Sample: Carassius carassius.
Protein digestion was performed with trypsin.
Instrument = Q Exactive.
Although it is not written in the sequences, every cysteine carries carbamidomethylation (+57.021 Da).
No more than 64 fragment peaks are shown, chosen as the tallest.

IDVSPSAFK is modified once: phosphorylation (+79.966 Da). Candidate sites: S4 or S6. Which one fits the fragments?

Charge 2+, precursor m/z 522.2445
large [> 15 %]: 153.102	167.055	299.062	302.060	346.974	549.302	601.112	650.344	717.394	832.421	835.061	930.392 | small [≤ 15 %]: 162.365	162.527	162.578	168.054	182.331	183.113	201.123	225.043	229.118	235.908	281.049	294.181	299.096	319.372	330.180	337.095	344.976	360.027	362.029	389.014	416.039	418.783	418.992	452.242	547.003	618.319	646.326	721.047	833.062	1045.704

Site assignment: S4 (IDVS[Phospho]PSAFK). Supporting ion data: y4 at 452.242 and y5 at 549.302. Fit: S4, not S6.

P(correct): 99%
Peak assignments:
y2 +FK	294.181
y4 +SA	452.242
y5 +P	549.302
y8 +DVS[Phospho]	930.392
b2 +ID	229.118
y6-H3PO4	618.319
y7-H3PO4	717.394
y8-H3PO4	832.421
a2	201.123